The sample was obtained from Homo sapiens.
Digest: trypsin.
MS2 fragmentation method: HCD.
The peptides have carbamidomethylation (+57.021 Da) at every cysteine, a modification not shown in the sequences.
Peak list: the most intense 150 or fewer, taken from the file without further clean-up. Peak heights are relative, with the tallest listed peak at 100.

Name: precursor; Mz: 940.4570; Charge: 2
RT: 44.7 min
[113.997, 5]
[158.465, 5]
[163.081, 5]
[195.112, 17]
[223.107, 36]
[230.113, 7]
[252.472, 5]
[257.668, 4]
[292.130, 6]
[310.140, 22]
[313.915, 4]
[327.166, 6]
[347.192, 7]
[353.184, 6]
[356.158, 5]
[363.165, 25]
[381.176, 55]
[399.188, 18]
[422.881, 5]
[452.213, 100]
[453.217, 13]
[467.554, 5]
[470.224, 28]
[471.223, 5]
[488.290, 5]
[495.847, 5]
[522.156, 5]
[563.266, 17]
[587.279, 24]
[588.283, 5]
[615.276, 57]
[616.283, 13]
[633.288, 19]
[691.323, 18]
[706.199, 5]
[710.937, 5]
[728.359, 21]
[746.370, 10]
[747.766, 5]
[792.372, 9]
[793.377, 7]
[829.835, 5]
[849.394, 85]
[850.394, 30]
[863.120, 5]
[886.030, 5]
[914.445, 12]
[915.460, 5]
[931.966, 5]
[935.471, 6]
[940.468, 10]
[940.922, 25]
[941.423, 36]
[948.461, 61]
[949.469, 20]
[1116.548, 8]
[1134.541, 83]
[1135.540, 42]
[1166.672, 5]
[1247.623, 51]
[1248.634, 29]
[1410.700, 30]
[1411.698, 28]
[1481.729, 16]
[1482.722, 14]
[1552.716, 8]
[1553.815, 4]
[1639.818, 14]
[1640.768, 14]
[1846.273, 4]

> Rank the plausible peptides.
1. (ac)-TPSAAYLWVGTGASEAEK (99%)

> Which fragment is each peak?
452.213 [b5-18], 849.394 [y9], 1134.541 [y11], 948.461 [y10], 615.276 [b6-18], 381.176 [b4-18], 1247.623 [y12], 1135.540 [y11 isotope], 223.107 [b2-18], 850.394 [y9 isotope], 1410.700 [y13], 1248.634 [y12 isotope], 1411.698 [y13 isotope], 470.224 [b5], 310.140 [b3-18], 728.359 [b7-18], 949.469 [y10 isotope], 633.288 [b6], 399.188 [b4], 691.323 [y7], 563.266 [y5], 1481.729 [y14], 1482.722 [y14 isotope], 453.217 [b5-18 isotope], 616.283 [b6-18 isotope], 914.445 [b8-18], 746.370 [b7], 792.372 [y8], 793.377 [y8 isotope], 347.192 [y3], 230.113 [int(SAA)], 327.166 [int(PSAA)], 471.223 [b5 isotope]

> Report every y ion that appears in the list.
y3, y5, y7, y8, y9, y10, y11, y12, y13 and y14.

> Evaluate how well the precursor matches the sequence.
-0.3 ppm, based on a calculated m/z of 940.4573.

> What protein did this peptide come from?
Gelsolin (GSN, P06396), residues 598 to 615.

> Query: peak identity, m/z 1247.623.
m/z 1247.623 is assigned as y12, that is, the last 12 residues (LWVGTGASEAEK), charge 1+.